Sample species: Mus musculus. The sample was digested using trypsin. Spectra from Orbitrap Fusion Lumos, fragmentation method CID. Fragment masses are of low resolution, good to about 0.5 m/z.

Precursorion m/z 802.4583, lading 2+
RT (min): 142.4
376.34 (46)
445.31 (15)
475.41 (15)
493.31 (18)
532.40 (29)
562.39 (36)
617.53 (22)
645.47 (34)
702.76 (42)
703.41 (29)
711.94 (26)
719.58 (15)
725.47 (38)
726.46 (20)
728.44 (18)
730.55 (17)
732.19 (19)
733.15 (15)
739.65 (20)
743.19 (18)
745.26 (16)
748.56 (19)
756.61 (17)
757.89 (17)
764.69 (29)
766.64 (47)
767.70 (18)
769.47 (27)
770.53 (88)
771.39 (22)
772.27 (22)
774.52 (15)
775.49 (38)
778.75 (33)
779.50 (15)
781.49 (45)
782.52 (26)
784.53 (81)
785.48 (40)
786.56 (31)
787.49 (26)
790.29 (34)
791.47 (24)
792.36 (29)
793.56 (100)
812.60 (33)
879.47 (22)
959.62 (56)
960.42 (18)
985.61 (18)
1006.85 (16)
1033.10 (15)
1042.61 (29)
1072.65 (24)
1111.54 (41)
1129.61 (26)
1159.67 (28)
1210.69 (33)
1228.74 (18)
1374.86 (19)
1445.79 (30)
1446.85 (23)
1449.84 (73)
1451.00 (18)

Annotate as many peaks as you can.
376.34 = y1 +K[TMT6plex], 475.41 = y2 +V, 562.39 = y3 +S, 725.47 = y4 +Y, 812.60 = y5 +S, 959.62 = y6 +F, 1072.65 = y7 +L, 1159.67 = y8 +S, 445.31 = b2 +[TMT6plex]-SQ, 532.40 = b3 +S, 645.47 = b4 +L, 792.36 = b5 +F, 879.47 = b6 +S, 1042.61 = b7 +Y, 1129.61 = b8 +S, 1228.74 = b9 +V, 774.52 = b5-H2O, 775.49 = b5-NH3, 1210.69 = b9-H2O, 617.53 = a4, 793.56 = precursor-H2O++, 726.46 = y4 iso1, 960.42 = y6 iso1

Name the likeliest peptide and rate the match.
[TMT6plex]-SQSLFSYSVK[TMT6plex]
Assignment confidence: 99%

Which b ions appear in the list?
b2, b3, b4, b5, b6, b7, b8 and b9.

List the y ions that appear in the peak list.
y1, y2, y3, y4, y5, y6, y7 and y8.

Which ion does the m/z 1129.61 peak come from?
Ion b8 is the peak at m/z 1129.61: the first 8 residues (SQSLFSYS), charge 1+.